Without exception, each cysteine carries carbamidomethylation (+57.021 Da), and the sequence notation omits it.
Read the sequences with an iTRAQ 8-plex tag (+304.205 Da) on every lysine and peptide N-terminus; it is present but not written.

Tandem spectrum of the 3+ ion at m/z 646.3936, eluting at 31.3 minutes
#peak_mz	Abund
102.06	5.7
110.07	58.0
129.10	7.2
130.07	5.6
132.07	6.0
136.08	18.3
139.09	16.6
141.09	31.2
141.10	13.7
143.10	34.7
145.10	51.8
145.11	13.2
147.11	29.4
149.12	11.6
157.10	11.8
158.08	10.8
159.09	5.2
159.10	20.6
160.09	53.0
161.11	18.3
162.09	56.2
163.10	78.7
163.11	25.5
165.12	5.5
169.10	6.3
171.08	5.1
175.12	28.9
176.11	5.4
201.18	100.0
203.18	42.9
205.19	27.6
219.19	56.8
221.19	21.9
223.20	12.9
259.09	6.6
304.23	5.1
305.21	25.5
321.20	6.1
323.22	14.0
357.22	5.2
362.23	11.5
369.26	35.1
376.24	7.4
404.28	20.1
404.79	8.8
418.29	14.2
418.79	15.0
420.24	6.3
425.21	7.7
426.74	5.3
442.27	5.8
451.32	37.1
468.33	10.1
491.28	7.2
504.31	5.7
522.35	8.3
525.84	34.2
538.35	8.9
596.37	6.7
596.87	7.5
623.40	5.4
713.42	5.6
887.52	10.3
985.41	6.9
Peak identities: 136.08: immonium Y | 305.21: cleaved tag | 369.26: b1++ | 418.79: b2++ | 451.32: y1 | 468.33: b3++ | 522.35: y2 | 525.84: b4++ | 623.40: y3 | 887.52: y5
Proposed sequence: KVVDYTTAK (90%)
Theoretical neutral mass: 1936.1761 Da; Precursor mass error: -8.9 ppm; Explained intensity: 16%; Cleavages seen: 7 of 8; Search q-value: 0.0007; Species: Homo sapiens; Measured neutral mass: 1936.159 Da; Order taken from the database: Y5-T6

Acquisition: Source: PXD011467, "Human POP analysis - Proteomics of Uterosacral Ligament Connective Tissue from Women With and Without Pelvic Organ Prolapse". Origin (species): Homo sapiens. Sample details: material: uterosacral ligament connective tissue. Proteins were subjected to digestion with trypsin. The measurements were made on Q Exactive.